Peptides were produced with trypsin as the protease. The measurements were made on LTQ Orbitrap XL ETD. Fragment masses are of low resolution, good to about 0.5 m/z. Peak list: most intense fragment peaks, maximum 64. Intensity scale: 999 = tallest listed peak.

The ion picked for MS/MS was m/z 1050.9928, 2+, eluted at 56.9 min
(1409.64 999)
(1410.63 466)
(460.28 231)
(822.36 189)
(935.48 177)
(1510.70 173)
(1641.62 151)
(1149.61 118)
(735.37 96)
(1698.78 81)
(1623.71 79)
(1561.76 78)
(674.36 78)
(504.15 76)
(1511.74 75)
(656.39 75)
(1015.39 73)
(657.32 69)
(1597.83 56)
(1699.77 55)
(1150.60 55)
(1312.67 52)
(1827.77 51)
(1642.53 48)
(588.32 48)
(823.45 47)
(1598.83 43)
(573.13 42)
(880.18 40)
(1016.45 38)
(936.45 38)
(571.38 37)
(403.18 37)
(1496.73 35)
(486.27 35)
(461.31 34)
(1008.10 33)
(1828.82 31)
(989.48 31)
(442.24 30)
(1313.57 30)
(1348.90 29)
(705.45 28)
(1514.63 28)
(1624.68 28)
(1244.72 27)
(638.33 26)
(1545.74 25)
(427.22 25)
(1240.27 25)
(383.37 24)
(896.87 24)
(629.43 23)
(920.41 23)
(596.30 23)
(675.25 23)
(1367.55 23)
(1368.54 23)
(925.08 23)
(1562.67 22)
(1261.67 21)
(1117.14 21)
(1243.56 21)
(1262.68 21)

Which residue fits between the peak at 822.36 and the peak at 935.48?
A residue mass of 113.08, that of leucine or isoleucine (L/I), matches the observed gap of 113.12.

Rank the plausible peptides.
C(cam)IETSTPYVDLSFQPSEK 99%

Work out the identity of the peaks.
b3 = 403.18 | y4-H2O = 442.24 | y4 = 460.28 | y4 isotope = 461.31 | b4-H2O = 486.27 | b4 = 504.15 | b5-H2O = 573.13 | y5 = 588.32 | b6-H2O = 674.36 | y12++ = 705.45 | y6 = 735.37 | y7 = 822.36 | y7 isotope = 823.45 | y8 = 935.48 | y8 isotope = 936.45 | y10 = 1149.61 | y10 isotope = 1150.60 | b11-H2O = 1261.67 | b11-H2O isotope = 1262.68 | y11 = 1312.67 | y11 isotope = 1313.57 | y12 = 1409.64 | y12 isotope = 1410.63 | y13 = 1510.70 | y13 isotope = 1511.74 | y14 = 1597.83 | y14 isotope = 1598.83 | b14-H2O = 1623.71 | b14 = 1641.62 | b14 isotope = 1642.53 | y15 = 1698.78 | y15 isotope = 1699.77 | y16 = 1827.77 | y16 isotope = 1828.82

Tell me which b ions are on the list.
b3, b4 and b14.